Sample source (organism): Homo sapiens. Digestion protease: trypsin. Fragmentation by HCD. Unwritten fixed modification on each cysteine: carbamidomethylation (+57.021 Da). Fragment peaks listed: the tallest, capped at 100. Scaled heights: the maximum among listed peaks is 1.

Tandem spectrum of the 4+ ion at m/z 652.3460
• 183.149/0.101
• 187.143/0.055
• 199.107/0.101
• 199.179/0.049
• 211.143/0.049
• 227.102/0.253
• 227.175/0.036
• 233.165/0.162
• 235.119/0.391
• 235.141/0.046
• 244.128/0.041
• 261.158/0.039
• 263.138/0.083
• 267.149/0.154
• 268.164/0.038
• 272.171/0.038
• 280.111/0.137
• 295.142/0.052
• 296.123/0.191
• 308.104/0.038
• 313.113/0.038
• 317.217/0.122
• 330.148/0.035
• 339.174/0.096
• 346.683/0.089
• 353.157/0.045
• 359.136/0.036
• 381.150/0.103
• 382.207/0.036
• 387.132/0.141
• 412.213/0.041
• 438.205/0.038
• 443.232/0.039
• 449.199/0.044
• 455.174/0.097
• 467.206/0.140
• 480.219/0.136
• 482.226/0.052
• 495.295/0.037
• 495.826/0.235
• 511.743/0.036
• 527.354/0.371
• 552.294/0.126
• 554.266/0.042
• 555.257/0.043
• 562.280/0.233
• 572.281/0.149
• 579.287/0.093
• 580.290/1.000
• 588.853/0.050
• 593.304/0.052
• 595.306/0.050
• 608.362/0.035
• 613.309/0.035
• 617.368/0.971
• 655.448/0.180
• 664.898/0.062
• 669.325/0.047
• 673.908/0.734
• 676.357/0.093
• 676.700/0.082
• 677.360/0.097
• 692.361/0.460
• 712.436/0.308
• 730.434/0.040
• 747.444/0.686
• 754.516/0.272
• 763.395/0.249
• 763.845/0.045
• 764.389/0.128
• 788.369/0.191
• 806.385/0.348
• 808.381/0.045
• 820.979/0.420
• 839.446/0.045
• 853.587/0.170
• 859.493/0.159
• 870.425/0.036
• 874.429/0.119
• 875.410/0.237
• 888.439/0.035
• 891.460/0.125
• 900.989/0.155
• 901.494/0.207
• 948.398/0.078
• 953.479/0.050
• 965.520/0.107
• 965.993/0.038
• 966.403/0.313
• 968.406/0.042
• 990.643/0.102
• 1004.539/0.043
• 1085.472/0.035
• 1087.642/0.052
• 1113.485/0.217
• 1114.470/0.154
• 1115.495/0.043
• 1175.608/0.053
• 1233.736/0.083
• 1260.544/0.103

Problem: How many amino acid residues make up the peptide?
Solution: 23 residues in total.

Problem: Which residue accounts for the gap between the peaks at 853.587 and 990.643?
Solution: Measured gap 137.056 versus residue mass 137.059: a match to histidine (H).

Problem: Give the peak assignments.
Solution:
mz,ion
317.217,y3
527.354,y5
655.448,y6
754.516,y7
853.587,y8
990.643,y9
495.826,y9^2
588.853,y11^2
1233.736,y12
617.368,y12^2
673.908,y13^2
747.444,y14^2
820.979,y15^2
900.989,y16^2
965.520,y17^2
676.357,y18^3
235.119,b2
467.206,b4
580.290,b5
339.174,b6^2
806.385,b7
1113.485,b9
1260.544,b10
608.362,y12-18^2
664.898,y13-18^2
449.199,b4-18
562.280,b5-18
788.369,b7-18
948.398,b8-18
552.294,a5
183.149,internal LP-28
199.107,internal PT
211.143,internal LP
227.102,internal PE
233.165,internal FL-28
261.158,internal FL
267.149,internal FF-28
268.164,internal PLG
280.111,internal CF-28
295.142,internal FF
308.104,internal CF
330.148,internal PTM
381.150,internal GADH
387.132,internal PEC
443.232,internal PTML
455.174,internal CFF
669.325,internal PTMLPE
901.494,y16^2 M+1

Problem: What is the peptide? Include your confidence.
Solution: HPTMLPECFFLGADHVVKPLGIK
Estimated probability: 99%
Alternatives: none

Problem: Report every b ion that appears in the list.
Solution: b2, b4, b5, b6, b7, b9 and b10.

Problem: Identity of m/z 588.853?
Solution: That's y11^2 at m/z 588.853, in other words the last 11 residues (ADHVVKPLGIK), charge 2+.

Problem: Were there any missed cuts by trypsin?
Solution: Count: 0.

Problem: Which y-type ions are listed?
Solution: y3, y5, y6, y7, y8, y9, y11, y12, y13, y14, y15, y16, y17 and y18.